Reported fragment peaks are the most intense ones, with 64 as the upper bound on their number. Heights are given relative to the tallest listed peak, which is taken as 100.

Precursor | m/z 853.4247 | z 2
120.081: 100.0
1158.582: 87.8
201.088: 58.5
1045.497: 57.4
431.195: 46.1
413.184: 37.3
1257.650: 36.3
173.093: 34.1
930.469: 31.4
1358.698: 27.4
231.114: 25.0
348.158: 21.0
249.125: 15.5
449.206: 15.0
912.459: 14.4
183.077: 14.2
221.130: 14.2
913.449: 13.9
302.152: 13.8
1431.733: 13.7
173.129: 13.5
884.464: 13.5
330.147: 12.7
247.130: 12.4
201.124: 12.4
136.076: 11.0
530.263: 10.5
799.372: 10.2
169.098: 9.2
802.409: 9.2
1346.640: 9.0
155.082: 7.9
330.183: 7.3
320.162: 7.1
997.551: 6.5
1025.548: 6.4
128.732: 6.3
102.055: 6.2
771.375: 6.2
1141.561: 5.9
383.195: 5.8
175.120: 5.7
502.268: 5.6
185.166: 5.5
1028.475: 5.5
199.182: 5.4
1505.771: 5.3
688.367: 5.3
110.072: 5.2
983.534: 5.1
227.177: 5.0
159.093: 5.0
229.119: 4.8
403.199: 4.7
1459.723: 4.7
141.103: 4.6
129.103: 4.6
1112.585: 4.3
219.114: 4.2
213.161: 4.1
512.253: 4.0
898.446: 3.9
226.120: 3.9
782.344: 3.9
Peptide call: EAFTVIDQNRDGIID, firm
Elemental formula: C73H116N20O27
Monoisotopic mass: 1704.8319 Da
Measured neutral mass: 1704.835 Da
Termini: one end was not made by the enzyme
Order taken from the database: E1-A2, R10-G12, I14-D15
Identified fragments: 247.13 y(2)+ | 688.37 y(6)+ | 802.41 y(7)+ | 930.47 y(8)+ | 1045.50 y(9)+ | 1158.58 y(10)+ | 1257.65 y(11)+ | 1358.70 y(12)+ | 1505.77 y(13)+ | 201.09 b(2)+ | 348.16 b(3)+ | 449.21 b(4)+ | 1346.64 b(12)+ | 1459.72 b(13)+ | 229.12 y(2)-H2O+ | 912.46 y(8)-H2O+ | 913.45 y(8)-NH3+ | 1028.48 y(9)-NH3+ | 1141.56 y(10)-NH3+ | 183.08 b(2)-H2O+ | 330.15 b(3)-H2O+ | 431.20 b(4)-H2O+ | 530.26 b(5)-H2O+ | 102.06 a(1)+ | 173.09 a(2)+ | 320.16 a(3)+ | 1431.73 a(13)+ | 173.13 int(TV-CO) | 185.17 int(VI-CO) | 199.18 int(II-CO) | 201.12 int(TV) | 213.16 int(VI) | 219.11 int(AF) | 221.13 int(FT-CO) | 227.18 int(II) | 231.11 int(FT-H2O) | 249.13 int(FT) | 120.08 imm F

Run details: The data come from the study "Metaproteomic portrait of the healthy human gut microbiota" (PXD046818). Sample conditions: organism: human gut metagenome; material: feces; clinical group: healthy. Protein cleavage by trypsin. MS/MS on orbitrap, fragmentation by HCD.